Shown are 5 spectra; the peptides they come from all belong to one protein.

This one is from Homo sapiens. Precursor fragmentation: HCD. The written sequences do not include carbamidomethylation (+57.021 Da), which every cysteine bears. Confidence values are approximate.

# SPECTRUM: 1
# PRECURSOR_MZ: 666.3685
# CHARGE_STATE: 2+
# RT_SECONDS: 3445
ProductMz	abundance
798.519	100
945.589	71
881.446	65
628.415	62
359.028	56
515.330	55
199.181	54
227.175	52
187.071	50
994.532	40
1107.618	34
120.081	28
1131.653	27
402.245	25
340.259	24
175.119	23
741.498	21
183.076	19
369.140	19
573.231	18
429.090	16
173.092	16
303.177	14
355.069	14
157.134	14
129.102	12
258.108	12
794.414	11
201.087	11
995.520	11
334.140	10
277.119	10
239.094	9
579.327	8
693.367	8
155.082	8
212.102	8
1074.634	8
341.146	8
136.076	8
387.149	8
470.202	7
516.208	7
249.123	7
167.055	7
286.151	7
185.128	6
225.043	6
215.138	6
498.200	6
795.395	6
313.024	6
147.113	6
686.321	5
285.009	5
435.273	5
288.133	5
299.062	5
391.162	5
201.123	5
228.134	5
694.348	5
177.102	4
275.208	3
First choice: EAGEFGLILVQR (prob. 99%)
Assigned peaks: 175.119 is y1; 303.177 is y2; 402.245 is y3; 515.330 is y4; 628.415 is y5; 741.498 is y6; 798.519 is y7; 945.589 is y8; 1074.634 is y9; 1131.653 is y10; 201.087 is b2; 258.108 is b3; 387.149 is b4; 286.151 is y2-NH3; 183.076 is b2-H2O; 369.140 is b4-H2O; 516.208 is b5-H2O; 573.231 is b6-H2O; 686.321 is b7-H2O; 173.092 is a2; 187.071 is internal GE; 199.181 is internal LI-CO; 227.175 is internal LI; 228.134 is internal VQ; 249.123 is internal EF-CO; 277.119 is internal EF; 334.140 is internal GEF; 340.259 is internal LIL; 391.162 is internal GEFG; 120.081 is immonium F

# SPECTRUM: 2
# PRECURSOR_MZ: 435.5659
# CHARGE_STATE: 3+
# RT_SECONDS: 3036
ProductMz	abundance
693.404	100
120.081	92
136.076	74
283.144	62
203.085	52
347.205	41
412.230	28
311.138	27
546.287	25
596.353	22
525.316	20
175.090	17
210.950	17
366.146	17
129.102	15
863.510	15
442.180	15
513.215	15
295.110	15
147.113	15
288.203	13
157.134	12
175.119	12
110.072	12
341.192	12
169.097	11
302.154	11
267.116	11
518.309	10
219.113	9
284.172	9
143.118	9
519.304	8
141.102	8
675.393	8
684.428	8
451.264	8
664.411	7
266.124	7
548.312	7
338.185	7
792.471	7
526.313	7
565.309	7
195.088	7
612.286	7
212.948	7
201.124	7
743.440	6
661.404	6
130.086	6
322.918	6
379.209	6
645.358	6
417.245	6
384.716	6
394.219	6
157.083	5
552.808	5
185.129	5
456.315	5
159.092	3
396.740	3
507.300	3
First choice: FYMAVPALAGHK (prob. 99%)
Assigned peaks: 147.113 is y1; 284.172 is y2; 341.192 is y3; 412.230 is y4; 525.316 is y5; 596.353 is y6; 693.404 is y7; 347.205 is y7++; 792.471 is y8; 396.740 is y8++; 863.510 is y9; 311.138 is b2; 442.180 is b3; 513.215 is b4; 612.286 is b5; 129.102 is y1-H2O; 130.086 is y1-NH3; 394.219 is y4-H2O; 283.144 is a2; 141.102 is internal PA-CO; 157.134 is internal AL-CO; 169.097 is internal PA; 175.090 is internal MA-CO; 185.129 is internal AL; 195.088 is internal GH; 203.085 is internal MA; 266.124 is internal AGH; 267.116 is internal YM-CO; 295.110 is internal YM; 302.154 is internal MAV; 366.146 is internal YMA; 379.209 is internal LAGH; 110.072 is immonium H; 120.081 is immonium F; 136.076 is immonium Y

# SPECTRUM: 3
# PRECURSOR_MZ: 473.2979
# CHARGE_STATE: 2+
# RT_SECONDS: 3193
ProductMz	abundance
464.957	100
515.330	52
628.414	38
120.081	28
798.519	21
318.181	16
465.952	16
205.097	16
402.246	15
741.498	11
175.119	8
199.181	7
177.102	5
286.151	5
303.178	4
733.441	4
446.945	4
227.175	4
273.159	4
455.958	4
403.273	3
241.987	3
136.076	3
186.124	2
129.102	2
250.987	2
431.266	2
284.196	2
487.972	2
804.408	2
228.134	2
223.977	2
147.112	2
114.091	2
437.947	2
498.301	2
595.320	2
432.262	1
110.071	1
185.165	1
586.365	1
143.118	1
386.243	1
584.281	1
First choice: FGLILVQR (prob. 99%)
Assigned peaks: 175.119 is y1; 303.178 is y2; 402.246 is y3; 515.330 is y4; 628.414 is y5; 741.498 is y6; 798.519 is y7; 205.097 is b2; 318.181 is b3; 431.266 is b4; 286.151 is y2-NH3; 498.301 is y4-NH3; 177.102 is a2; 403.273 is a4; 199.181 is internal LI-CO; 227.175 is internal LI; 228.134 is internal VQ; 284.196 is internal GLI; 120.081 is immonium F

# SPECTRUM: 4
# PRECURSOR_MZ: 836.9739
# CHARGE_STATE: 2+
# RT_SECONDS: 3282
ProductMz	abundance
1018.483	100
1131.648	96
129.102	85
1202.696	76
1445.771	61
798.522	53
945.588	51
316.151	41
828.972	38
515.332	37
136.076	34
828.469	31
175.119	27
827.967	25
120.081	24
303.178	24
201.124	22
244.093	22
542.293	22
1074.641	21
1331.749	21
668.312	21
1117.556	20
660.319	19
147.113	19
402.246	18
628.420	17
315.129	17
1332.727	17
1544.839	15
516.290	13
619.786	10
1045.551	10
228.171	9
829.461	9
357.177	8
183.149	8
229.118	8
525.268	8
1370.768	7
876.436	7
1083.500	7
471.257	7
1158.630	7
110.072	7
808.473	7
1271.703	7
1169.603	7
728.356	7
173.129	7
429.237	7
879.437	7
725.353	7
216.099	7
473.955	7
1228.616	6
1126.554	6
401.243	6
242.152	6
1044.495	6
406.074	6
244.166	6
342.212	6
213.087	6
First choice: KVNEAGEFGLILVQR (prob. 99%)
Assigned peaks: 175.119 is y1; 303.178 is y2; 402.246 is y3; 515.332 is y4; 628.420 is y5; 798.522 is y7; 945.588 is y8; 1074.641 is y9; 1131.648 is y10; 1202.696 is y11; 1331.749 is y12; 1445.771 is y13; 1544.839 is y14; 228.171 is b2; 342.212 is b3; 471.257 is b4; 542.293 is b5; 728.356 is b7; 1045.551 is b10; 1158.630 is b11; 1271.703 is b12; 1370.768 is b13; 525.268 is b5-NH3; 827.967 is p-H2O++; 828.469 is p-NH3++; 216.099 is internal NE-CO; 244.093 is internal NE; 315.129 is internal NEA; 120.081 is immonium F; 828.972 is p-NH3++ 13C

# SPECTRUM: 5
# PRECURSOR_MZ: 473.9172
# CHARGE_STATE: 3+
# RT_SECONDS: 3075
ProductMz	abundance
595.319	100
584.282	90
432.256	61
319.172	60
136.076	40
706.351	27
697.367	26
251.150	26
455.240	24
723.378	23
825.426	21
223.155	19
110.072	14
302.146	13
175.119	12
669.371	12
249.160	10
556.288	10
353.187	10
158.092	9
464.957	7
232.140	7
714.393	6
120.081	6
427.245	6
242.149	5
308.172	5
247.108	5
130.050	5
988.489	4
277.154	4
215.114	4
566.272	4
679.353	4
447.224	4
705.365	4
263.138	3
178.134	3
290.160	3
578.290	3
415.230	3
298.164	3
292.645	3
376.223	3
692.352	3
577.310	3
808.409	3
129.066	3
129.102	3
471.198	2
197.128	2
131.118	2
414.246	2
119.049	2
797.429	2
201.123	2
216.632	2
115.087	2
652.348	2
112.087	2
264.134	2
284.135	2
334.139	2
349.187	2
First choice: HIGFELQYISGR (prob. 99%)
Assigned peaks: 175.119 is y1; 232.140 is y2; 319.172 is y3; 432.256 is y4; 216.632 is y4++; 595.319 is y5; 298.164 is y5++; 723.378 is y6; 251.150 is b2; 308.172 is b3; 455.240 is b4; 584.282 is b5; 292.645 is b5++; 697.367 is b6; 349.187 is b6++; 825.426 is b7; 988.489 is b8; 158.092 is y1-NH3; 215.114 is y2-NH3; 302.146 is y3-NH3; 414.246 is y4-H2O; 415.230 is y4-NH3; 577.310 is y5-H2O; 578.290 is y5-NH3; 705.365 is y6-H2O; 706.351 is y6-NH3; 353.187 is y6-H2O++; 290.160 is b3-H2O; 566.272 is b5-H2O; 679.353 is b6-H2O; 223.155 is a2; 427.245 is a4; 556.288 is a5; 669.371 is a6; 797.429 is a7; 201.123 is internal IS; 242.149 is internal LQ; 249.160 is internal YI-CO; 277.154 is internal YI; 334.139 is internal GFE; 447.224 is internal IGFE; 110.072 is immonium H; 112.087 is immonium R-NH3; 120.081 is immonium F; 136.076 is immonium Y

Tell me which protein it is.
Epidermal growth factor-like protein 6 (EGFL6, Q8IUX8).

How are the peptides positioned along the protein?
HIGFELQYISGR (203-214), KVNEAGEFGLILVQR (370-384), EAGEFGLILVQR (373-384), FGLILVQR (377-384), FYMAVPALAGHK (432-443).

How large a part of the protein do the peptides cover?
39 of its 553 residues (7%).